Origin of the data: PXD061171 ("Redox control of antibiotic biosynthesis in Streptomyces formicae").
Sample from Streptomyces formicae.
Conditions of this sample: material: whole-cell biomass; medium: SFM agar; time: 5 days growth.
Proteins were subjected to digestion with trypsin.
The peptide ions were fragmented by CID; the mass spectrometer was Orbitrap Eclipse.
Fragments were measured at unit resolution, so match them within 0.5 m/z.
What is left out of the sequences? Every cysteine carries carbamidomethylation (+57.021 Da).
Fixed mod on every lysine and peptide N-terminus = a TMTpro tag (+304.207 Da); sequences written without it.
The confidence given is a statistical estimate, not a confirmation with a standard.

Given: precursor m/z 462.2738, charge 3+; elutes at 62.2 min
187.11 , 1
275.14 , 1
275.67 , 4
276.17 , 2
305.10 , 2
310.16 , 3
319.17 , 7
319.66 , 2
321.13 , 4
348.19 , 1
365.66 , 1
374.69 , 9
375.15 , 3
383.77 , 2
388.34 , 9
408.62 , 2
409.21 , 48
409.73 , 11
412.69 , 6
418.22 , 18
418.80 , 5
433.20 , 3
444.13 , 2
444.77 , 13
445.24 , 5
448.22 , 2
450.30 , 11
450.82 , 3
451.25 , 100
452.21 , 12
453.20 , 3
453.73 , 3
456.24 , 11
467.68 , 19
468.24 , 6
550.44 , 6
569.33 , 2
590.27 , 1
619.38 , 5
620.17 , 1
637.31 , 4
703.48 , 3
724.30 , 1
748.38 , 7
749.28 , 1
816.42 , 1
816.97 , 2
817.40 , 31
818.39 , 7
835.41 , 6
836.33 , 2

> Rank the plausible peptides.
{"GAWESVK": "99%"}

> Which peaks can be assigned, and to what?
- y2++, 275.67
- y3++, 319.17
- b4++ or y4-H2O++, 374.69
- y4++, 383.77
- b5-H2O++, 409.21
- b5++, 418.22
- y1+, 451.25
- y1+ M+1, 452.21
- parent-H2O+++, 456.24
- b6++ or y5-H2O++, 467.68
- y2+, 550.44
- y3+, 637.31
- b4+, 748.38
- b4+ M+1, 749.28
- b5-H2O+, 817.40
- b5-H2O+ M+1, 818.39
- b5+, 835.41
- b5+ M+1, 836.33

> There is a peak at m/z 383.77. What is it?
m/z 383.77: y4++, the last 4 residues (ESVK), charge 2+.

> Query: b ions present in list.
b4 and b5.